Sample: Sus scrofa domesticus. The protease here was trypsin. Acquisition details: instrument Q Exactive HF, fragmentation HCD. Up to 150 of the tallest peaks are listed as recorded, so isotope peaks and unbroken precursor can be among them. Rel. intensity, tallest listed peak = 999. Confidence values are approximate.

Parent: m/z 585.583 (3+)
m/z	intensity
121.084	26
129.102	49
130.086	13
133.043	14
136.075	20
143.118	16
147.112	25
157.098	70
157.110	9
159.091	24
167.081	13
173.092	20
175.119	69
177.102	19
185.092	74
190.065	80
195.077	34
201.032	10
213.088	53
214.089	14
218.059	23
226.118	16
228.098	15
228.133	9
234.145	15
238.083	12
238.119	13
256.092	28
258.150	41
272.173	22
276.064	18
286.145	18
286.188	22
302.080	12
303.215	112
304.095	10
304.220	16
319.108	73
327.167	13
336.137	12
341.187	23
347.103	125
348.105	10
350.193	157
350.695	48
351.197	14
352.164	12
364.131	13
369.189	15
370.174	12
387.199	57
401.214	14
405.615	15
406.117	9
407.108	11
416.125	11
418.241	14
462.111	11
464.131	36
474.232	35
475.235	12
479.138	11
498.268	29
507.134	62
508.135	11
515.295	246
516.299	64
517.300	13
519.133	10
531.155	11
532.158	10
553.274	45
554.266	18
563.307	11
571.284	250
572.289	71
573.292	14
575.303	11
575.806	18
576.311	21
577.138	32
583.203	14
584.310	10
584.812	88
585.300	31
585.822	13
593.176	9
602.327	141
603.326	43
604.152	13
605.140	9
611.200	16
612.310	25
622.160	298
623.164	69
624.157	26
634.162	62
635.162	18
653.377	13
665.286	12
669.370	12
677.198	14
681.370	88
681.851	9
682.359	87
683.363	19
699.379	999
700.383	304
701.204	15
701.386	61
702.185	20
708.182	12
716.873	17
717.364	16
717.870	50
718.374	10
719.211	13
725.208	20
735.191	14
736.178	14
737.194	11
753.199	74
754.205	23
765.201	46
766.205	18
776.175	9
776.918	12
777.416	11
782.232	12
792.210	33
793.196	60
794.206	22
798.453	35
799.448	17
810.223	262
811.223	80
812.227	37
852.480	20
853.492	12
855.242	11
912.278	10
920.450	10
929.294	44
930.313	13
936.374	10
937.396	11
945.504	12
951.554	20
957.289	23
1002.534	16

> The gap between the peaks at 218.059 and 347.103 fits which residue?
Spacing 129.044 -> glutamate (E), residue mass 129.043.

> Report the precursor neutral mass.
1753.727 Da, found by subtracting 1.00728 from the m/z and multiplying the difference by 3.

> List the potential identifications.
[Carbamidomethyl]-C[Carbamidomethyl]EC[Carbamidomethyl]DMGFVPSPDRK (90%)

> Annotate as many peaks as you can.
  147.112 y1
  303.215 y2
  418.241 y3
  515.295 y4
  258.150 y4^2
  602.327 y5
  699.379 y6
  350.193 y6^2
  798.453 y7
  1002.534 y9
  218.059 b1
  347.103 b2
  507.134 b3
  622.160 b4
  753.199 b5
  810.223 b6
  957.289 b7
  129.102 y1-H2O
  130.086 y1-NH3
  286.188 y2-NH3
  401.214 y3-NH3
  498.268 y4-NH3
  681.370 y6-H2O
  682.359 y6-NH3
  341.187 y6-H2O^2
  604.152 b4-H2O
  735.191 b5-H2O
  792.210 b6-H2O
  190.065 a1
  319.108 a2
  479.138 a3
  725.208 a5
  782.232 a6
  929.294 a7
  157.098 internal-PS-CO
  167.081 internal-PS-H2O
  185.092 internal-PS
  213.088 internal-PD
  276.064 internal-C[Carbamidomethyl]D
  304.095 internal-DMG
  336.137 internal-MGF
  369.189 internal-PDR
  407.108 internal-C[Carbamidomethyl]DM
  464.131 internal-C[Carbamidomethyl]DMG
  553.274 internal-PSPDR
  133.043 imm(C(cam))
  214.089 internal-PD+i
  304.220 y2+i
  348.105 b2+i
  350.695 y6^2+i
  351.197 y6^2+2i
  508.135 b3+i
  516.299 y4+i
  517.300 y4+2i
  603.326 y5+i
  623.164 b4+i
  683.363 y6-NH3+i
  700.383 y6+i
  701.386 y6+2i
  754.205 b5+i
  811.223 b6+i
  812.227 b6+2i

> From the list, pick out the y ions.
y1, y2, y3, y4, y5, y6, y7 and y9.